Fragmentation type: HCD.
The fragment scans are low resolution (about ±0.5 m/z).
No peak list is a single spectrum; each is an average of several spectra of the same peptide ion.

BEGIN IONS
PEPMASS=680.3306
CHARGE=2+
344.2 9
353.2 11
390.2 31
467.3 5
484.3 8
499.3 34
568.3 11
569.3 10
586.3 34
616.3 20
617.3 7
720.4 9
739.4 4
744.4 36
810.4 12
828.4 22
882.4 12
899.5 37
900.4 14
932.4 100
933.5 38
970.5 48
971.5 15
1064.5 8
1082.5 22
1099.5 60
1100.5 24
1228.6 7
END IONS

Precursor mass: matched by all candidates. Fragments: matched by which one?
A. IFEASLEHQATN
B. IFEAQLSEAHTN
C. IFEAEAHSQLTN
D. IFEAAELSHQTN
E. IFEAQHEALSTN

Answer: D

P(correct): 99%
Peak assignments:
344.2,y3-H2O+
390.2,b3+
499.3,y4+
568.3,y5-H2O+
586.3,y5+
810.4,y7-H2O+
828.4,y7+
882.4,y8-NH3+
899.5,y8+
900.4,y8+ 13C
970.5,y9+
971.5,y9+ 13C
1082.5,y10-NH3+
1099.5,y10+
1100.5,y10+ 13C
1228.6,y11-H2O+